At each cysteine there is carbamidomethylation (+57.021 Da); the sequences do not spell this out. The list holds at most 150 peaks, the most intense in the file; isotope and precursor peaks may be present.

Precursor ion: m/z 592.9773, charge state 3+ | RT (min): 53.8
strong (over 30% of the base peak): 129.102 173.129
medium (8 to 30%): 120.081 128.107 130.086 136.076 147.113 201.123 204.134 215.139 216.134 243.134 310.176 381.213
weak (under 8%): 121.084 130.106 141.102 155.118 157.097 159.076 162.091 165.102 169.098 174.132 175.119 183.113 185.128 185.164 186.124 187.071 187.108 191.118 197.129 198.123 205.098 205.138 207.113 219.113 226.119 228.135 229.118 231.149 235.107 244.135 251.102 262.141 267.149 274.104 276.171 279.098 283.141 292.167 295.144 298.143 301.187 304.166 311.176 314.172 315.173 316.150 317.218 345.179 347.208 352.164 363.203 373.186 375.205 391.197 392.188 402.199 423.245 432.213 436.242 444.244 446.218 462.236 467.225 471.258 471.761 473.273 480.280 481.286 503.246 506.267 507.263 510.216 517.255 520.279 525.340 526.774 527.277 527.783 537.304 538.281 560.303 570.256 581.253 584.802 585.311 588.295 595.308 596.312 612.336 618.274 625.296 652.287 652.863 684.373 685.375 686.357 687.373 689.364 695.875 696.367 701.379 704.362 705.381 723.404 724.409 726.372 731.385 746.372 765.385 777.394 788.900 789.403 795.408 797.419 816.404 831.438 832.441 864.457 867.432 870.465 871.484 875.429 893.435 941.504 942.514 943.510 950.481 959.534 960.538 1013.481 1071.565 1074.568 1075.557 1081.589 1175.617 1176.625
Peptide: SIDASKTDKFFGVAYK
Reliability: 99%
PTMs: none | Mass error: +0.4 ppm | Intensity explained: 68% | Cleavages seen: 13 of 15 | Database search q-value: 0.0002 | Protein: Major outer sheath protein (TDE_0405, F7IWF6) | Species: Treponema denticola | Observed mass: 1775.910 Da
Peak labels: y1 at 147.11, y2 at 310.18, y3 at 381.21, y4 at 480.28, y5 at 537.30, y6 at 684.37, y7 at 831.44, y8 at 959.53, y9 at 1074.57, y10 at 1175.62, y12(2+) at 695.88, y13(2+) at 731.39, y14(2+) at 788.90, b2 at 201.12, b3 at 316.15, y1-H2O at 129.10, y1-NH3 at 130.09, y2-H2O at 292.17, y3-H2O at 363.20, y5-NH3 at 520.28, y8-NH3 at 942.51, b2-H2O at 183.11, b3-H2O at 298.14, a2 at 173.13, int(GV) at 157.10, int(AS) at 159.08, int(DA) at 187.07, int(SK-H2O) at 198.12, int(FG) at 205.10, int(AY-CO) at 207.11, int(SK) at 216.13, int(GVA) at 228.14, int(ID) at 229.12, int(AY) at 235.11, int(FF-CO) at 267.15, int(DAS) at 274.10, int(KF) at 276.17, int(FF) at 295.14, int(FGV) at 304.17, int(KTD) at 345.18, int(FFG) at 352.16, int(FGVA) at 375.21, int(DKF) at 391.20, int(DASK) at 402.20, int(KTDK) at 473.27, immonium F at 120.08, immonium Y at 136.08, immonium F 13C at 121.08, y1-H2O 13C at 130.11, a2 13C at 174.13, y2 13C at 311.18, y4 13C at 481.29, y6 13C at 685.38, y14(2+) 13C at 789.40, y7 13C at 832.44, y8-NH3 13C at 943.51, y8 13C at 960.54, y10 13C at 1176.63
Probable co-eluting peptide: LEAFKDYLGK (2+), giving y2 at 204.13, b2 at 243.13, b3 at 314.17, y3 at 317.22, y5 at 595.31, b6 at 704.36, y6 at 723.40, y8 at 941.50

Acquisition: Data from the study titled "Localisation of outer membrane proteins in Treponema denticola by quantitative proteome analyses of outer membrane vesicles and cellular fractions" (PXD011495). Sample source (organism): Treponema denticola ATCC 35405. Conditions of this sample: strain: ATCC 35405. enzyme=trypsin. Instrument | Q Exactive.